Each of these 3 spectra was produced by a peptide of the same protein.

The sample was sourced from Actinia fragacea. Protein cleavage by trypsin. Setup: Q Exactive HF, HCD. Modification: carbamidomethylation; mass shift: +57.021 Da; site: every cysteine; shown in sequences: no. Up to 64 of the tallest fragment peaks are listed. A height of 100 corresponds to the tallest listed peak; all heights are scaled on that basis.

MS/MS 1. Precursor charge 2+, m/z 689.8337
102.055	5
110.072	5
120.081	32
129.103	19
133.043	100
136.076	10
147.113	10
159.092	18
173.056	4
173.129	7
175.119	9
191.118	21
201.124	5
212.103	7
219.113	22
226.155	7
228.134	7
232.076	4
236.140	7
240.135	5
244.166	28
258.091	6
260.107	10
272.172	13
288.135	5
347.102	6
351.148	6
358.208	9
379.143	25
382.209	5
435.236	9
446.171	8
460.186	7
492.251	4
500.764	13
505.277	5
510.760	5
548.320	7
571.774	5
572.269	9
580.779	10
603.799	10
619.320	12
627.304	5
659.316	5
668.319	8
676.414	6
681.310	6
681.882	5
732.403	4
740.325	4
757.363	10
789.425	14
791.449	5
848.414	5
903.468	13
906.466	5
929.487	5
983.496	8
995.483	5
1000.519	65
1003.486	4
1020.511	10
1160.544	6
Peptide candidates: {"FACPNGLNFNPK": "99%"}
Marked peaks:
mz,ion
120.081,immonium F
129.103,y1-H2O
133.043,immonium C(cam)
147.113,y1
191.118,a2
212.103,int PN
219.113,b2
226.155,y2-H2O
228.134,int LN
232.076,int AC
244.166,y2
258.091,int CP
351.148,a3
358.208,y3
379.143,b3
382.209,int PNGL
492.251,y9-NH3^2
500.764,y9^2
505.277,y4
572.269,y10-NH3^2
580.779,y10^2
619.320,y5
732.403,y6
789.425,y7
903.468,y8
983.496,y9-NH3
1000.519,y9
1160.544,y10

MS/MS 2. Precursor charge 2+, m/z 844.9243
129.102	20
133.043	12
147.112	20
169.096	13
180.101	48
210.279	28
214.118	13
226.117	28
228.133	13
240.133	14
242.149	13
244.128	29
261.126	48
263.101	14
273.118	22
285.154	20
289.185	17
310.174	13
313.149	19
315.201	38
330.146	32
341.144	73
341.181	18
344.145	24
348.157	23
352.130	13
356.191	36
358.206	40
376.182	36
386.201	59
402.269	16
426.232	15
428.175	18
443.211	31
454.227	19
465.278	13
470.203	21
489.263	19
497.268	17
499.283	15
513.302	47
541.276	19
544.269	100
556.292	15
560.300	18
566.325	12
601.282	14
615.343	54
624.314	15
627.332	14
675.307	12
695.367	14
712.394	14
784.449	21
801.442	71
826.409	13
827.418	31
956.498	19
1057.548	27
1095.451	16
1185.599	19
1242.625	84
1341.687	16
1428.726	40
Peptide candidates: {"IM[Oxidation]SVGGATGDGTLPTPAK": "99%"}
Marked peaks:
mz,ion
129.102,y1-H2O
147.112,y1
214.118,int VGG
226.117,int SVG-H2O
244.128,int SVG
261.126,b2
285.154,int VGGA
315.201,y3
330.146,b3-H2O
348.157,b3
497.268,b6-CH4SO
513.302,y5
784.449,y8
956.498,y10
1057.548,y11
1185.599,y13
1242.625,y14
1341.687,y15
1428.726,y16

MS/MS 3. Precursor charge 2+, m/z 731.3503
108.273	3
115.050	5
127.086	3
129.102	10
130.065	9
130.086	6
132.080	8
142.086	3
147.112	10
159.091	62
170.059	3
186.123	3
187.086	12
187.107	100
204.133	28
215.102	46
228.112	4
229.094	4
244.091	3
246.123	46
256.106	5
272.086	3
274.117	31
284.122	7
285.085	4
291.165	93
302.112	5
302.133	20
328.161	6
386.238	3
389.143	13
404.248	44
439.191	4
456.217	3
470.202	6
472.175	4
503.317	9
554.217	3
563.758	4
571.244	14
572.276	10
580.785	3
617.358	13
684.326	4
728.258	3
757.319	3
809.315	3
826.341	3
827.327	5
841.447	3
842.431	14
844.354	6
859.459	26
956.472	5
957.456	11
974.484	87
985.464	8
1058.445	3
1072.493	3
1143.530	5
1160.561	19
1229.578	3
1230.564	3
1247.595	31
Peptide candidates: {"DVSWDQNNVISGK": "99%"}
Marked peaks:
mz,ion
129.102,y1-H2O
130.086,y1-NH3
147.112,y1
159.091,immonium W
186.123,y2-H2O
187.107,a2
204.133,y2
215.102,b2
229.094,int NN
244.091,int DQ
246.123,int SW-CO
256.106,int SW-H2O
274.117,int SW
284.122,b3-H2O
291.165,y3
302.112,int WD
302.133,b3
328.161,int NNV
386.238,y4-H2O
389.143,int SWD
404.248,y4
456.217,int QNNV
470.202,b4-H2O
472.175,int DQNN
503.317,y5
572.276,y10-NH3^2
580.785,y10^2
617.358,y6
827.327,b7-H2O
841.447,y8-H2O
842.431,y8-NH3
859.459,y8
956.472,y9-H2O
957.456,y9-NH3
974.484,y9
1058.445,b9
1143.530,y10-NH3
1160.561,y10
1229.578,y11-H2O
1230.564,y11-NH3
1247.595,y11

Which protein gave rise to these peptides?
chitinase (LOC116307000, A0A6P8J0J2, Actinia tenebrosa).

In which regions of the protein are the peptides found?
IMSVGGATGDGTLPTPAK (121-138), DVSWDQNNVISGK (318-330), FACPNGLNFNPK (407-418).

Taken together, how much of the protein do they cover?
Coverage by residue: 43 of 430 (10%).